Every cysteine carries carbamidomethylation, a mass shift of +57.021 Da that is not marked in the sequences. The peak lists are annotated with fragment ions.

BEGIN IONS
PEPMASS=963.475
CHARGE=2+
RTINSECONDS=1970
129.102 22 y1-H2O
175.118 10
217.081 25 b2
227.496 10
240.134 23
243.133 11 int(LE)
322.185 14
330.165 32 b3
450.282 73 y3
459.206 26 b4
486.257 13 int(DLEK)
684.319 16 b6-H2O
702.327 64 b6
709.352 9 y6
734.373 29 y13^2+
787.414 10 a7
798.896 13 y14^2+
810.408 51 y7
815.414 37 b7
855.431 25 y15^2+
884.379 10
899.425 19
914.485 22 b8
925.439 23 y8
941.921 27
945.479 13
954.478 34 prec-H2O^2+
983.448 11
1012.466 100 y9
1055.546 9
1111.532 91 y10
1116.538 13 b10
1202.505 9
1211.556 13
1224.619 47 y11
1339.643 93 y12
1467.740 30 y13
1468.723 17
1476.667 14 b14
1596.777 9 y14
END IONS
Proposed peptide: TDLEKDIVSDTSGDFRK
Assignment confidence: 99%
Modifications: none | Formula: C81H132N22O32 | Calculated monoisotopic mass: 1924.9378 Da | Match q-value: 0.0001 | Protein's organism: Bos taurus | Precursor neutral mass: 1924.935 Da

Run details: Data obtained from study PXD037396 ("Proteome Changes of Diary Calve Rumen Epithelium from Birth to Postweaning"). Sample from Bos taurus. The sample: strain: Holstein; material: rumen epithelium. Enzyme: trypsin. For these measurements the instrument was Q Exactive HF and fragmentation was done by HCD.